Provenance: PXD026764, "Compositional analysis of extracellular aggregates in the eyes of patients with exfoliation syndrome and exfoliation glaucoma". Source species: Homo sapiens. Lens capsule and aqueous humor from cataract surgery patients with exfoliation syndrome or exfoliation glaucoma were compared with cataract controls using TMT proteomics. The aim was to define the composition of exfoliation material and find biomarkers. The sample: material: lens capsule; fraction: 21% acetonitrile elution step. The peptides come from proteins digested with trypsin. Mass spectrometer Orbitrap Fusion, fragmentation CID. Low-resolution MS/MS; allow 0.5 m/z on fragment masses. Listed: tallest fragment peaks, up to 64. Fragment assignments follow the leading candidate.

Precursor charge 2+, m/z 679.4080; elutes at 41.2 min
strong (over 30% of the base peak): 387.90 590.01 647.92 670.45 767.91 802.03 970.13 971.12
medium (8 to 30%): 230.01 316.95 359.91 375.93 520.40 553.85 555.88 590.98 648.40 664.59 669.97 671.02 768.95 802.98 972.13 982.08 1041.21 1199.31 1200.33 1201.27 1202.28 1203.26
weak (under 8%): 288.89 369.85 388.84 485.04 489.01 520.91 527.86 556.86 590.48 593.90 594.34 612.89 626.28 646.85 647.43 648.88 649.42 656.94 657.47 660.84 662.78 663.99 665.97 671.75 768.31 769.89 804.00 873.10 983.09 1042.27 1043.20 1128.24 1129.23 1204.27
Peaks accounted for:
a1+ 288.89
b1+ 316.95
a2+ 359.91
b2-H2O+ 369.85
y1+ 375.93
b2+ 387.90
b2+ iso1 388.84
b3+ 485.04
y2+ 489.01
y8++ 520.91
b4+ 555.88
b4+ iso1 556.86
y3+ 590.01
precursor-H2O++ 670.45
b6+ 767.91
y5+ 802.03
y5+ iso1 802.98
y6+ 873.10
y7+ 970.13
y7+ iso1 971.12
b8+ 982.08
b8+ iso1 983.09
y8+ 1041.21
y8+ iso1 1042.27
Match: (tmt)-SAPAPDTLK(tmt)
Posterior probability: 95%
Runners-up: none
Formula: C55[13C]8H106N12[15N]2O18; Calculated mass: 1356.8019 Da; Intensity explained: 58%; Cleavages seen: 7 of 8; Protein's organism: Homo sapiens; Neutral mass: 1356.801 Da; Specificity: one end was not made by the enzyme; Order not fixed by the main ion series: P5-D6